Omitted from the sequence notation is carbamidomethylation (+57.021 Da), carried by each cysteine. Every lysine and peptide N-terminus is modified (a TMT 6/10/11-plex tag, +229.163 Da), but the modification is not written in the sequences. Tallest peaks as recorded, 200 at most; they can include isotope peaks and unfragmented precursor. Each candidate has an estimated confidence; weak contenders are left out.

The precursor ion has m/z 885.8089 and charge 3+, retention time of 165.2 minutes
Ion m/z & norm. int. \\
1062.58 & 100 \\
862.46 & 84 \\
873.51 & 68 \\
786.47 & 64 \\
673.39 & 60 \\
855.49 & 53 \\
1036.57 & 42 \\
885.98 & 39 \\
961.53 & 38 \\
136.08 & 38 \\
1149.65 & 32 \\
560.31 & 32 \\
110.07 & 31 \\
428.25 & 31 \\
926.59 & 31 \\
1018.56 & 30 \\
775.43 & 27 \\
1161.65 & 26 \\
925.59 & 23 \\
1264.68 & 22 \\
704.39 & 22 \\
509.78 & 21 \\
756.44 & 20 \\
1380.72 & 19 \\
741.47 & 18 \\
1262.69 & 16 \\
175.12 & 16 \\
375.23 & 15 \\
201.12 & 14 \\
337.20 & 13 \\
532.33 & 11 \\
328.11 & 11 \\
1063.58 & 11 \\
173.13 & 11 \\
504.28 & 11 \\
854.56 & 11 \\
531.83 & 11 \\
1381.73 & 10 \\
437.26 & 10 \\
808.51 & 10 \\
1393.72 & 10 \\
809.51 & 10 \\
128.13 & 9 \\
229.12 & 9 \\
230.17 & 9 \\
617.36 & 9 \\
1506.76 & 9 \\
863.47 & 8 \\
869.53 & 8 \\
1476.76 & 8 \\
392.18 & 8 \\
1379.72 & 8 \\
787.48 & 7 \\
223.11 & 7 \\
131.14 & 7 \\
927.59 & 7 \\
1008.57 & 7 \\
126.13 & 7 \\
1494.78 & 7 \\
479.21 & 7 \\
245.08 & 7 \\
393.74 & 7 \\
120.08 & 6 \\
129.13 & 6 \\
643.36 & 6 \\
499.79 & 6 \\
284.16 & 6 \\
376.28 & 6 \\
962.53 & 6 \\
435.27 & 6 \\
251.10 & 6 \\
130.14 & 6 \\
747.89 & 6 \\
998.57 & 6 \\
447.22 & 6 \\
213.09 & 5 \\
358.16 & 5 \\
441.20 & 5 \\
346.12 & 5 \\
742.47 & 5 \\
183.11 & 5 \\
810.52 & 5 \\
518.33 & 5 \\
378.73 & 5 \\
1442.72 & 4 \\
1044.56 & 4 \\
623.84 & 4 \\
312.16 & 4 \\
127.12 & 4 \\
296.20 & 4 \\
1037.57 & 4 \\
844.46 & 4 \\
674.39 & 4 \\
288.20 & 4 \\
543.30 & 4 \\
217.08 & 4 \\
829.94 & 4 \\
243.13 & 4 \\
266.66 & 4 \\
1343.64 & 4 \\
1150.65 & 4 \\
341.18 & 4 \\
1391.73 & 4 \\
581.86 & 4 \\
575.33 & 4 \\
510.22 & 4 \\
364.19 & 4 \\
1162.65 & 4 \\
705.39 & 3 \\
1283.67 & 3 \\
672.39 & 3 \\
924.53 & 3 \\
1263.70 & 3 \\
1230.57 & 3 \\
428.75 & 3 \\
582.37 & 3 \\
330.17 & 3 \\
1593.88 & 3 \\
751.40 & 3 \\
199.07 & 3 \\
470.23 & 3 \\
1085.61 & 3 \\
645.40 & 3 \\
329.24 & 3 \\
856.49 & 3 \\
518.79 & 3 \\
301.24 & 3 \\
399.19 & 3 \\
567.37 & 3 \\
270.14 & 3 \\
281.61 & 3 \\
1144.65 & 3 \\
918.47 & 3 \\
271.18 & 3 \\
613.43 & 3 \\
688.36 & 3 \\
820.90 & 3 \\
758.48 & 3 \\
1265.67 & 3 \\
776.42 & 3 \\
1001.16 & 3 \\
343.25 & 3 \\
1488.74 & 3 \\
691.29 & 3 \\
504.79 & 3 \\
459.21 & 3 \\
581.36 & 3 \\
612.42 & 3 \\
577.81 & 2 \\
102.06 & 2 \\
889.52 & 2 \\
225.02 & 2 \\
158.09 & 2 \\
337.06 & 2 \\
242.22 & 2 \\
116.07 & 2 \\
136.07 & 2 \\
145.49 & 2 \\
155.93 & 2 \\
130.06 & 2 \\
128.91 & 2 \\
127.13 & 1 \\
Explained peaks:
175.12 → y1 +R
288.20 → y2 +L
375.23 → y3 +S
504.28 → y4 +E
617.36 → y5 +L
704.39 → y6 +S
775.43 → y7 +A
862.46 → y8 +S
961.53 → y9 +V
1062.58 → y10 +T
1161.65 → y11 +V
1262.69 → y12 +T
1391.73 → y13 +E
1506.76 → y14 +D
447.22 → b2 +GC
560.31 → b3 +I
673.39 → b4 +L
786.47 → b5 +L
873.51 → b6 +S
1036.57 → b7 +Y
1149.65 → b8 +L
1264.68 → b9 +D
1393.72 → b10 +E
158.09 → y1-NH3
271.18 → y2-NH3
844.46 → y8-H2O
1044.56 → y10-H2O
1488.74 → y14-H2O
855.49 → b6-H2O
1018.56 → b7-H2O
1476.76 → b11-H2O
645.40 → a4
1008.57 → a7
173.13 → int(LS-CO)
183.11 → int(LS-H2O)
199.07 → int(ES-H2O)
201.12 → int(LS)
217.08 → int(ES)
223.11 → int(SY-CO)
229.12 → int(LD)
243.13 → int(LE)
245.08 → int(DE)
251.10 → int(SY)
312.16 → int(ETV-H2O)
328.11 → int(DET-H2O)
330.17 → int(ETV)
346.12 → int(DET)
358.16 → int(LDE)
364.19 → int(LSY)
392.18 → int(YLD)
459.21 → int(LDET)
479.21 → int(SYLD)
102.06 → E immonium
136.08 → Y immonium
230.17 → intact tag
126.13 → reporter
127.12 → reporter
127.13 → reporter
128.13 → reporter
129.13 → reporter
130.14 → reporter
131.14 → reporter
674.39 → b4 isotope
787.48 → b5 isotope
856.49 → b6-H2O isotope
863.47 → y8 isotope
962.53 → y9 isotope
1037.57 → b7 isotope
1063.58 → y10 isotope
1150.65 → b8 isotope
1162.65 → y11 isotope
1263.70 → y12 isotope
1265.67 → b9 isotope
Suggested sequence: GCILLSYLDETVTVSASLESLR
Est. probability: 99%
Close rivals: n/a
Protein: Alpha-2-macroglobulin (A2M, A0ABI7YCN6); Location: 36-57; Taxon: Felis catus; Observed mass: 2654.405 Da

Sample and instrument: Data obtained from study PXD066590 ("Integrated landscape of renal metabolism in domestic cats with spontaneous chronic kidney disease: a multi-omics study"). Sampled organism(s): Felis catus. The protease used was trypsin. The instrument in this experiment was Orbitrap Fusion Lumos.